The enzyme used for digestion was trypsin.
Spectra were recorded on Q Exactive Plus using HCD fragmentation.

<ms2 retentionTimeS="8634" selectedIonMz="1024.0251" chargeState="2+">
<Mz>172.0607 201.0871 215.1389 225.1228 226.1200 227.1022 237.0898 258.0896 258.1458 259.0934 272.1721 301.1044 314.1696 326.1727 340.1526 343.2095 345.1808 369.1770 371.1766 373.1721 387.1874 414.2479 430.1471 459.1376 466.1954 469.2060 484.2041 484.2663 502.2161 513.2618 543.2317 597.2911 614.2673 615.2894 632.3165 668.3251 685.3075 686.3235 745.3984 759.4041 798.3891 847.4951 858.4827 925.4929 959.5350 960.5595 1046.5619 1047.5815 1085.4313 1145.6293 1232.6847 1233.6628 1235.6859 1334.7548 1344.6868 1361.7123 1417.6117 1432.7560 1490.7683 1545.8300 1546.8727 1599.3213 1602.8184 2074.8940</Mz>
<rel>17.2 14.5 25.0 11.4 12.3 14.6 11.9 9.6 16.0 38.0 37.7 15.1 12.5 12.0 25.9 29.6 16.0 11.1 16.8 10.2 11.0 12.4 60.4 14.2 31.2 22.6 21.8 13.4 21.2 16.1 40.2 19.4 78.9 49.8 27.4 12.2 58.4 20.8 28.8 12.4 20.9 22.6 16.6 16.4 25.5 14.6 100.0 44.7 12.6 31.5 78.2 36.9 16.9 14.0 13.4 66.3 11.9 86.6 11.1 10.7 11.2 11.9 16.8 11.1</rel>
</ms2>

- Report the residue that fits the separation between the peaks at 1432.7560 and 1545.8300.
  gap=113.0740; residue=leucine or isoleucine (L/I); residue mass=113.0841

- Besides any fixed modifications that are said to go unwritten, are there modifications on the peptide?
  Yes, record dioxidation on W15.

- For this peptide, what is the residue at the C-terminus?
  Arginine (R)

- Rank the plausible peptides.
  ELDSGLAESVSTLIW[Dioxidation]AAPR - 90%

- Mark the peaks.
  - internal AE, 201.0871
- a2, 215.1389
- b2-H2O, 225.1228
- internal SGL, 258.1458
- y2, 272.1721
- internal LAE, 314.1696
- b3-H2O, 340.1526
- y3, 343.2095
- internal LDSG, 373.1721
- internal AESV, 387.1874
- y4, 414.2479
- b5-H2O, 484.2041
- b5, 502.2161
- b6-H2O, 597.2911
- b6, 615.2894
- y5, 632.3165
- b7-H2O, 668.3251
- y6, 745.3984
- y7, 858.4827
- y8, 959.5350
- y9, 1046.5619
- y10, 1145.6293
- y11, 1232.6847
- y12-NH3, 1344.6868
- y12, 1361.7123
- y13, 1432.7560
- y14, 1545.8300

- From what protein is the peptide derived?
  IST1 homolog (Ist1, Q9CX00), residues 91 to 109.

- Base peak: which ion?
  The identity of the m/z 1046.5619 peak is y9: the last 9 residues (STLIWAAPR), charge 1+.

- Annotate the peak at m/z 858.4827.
  The peak at m/z 858.4827 is the ion y7, which here means the last 7 residues (LIWAAPR), charge 1+.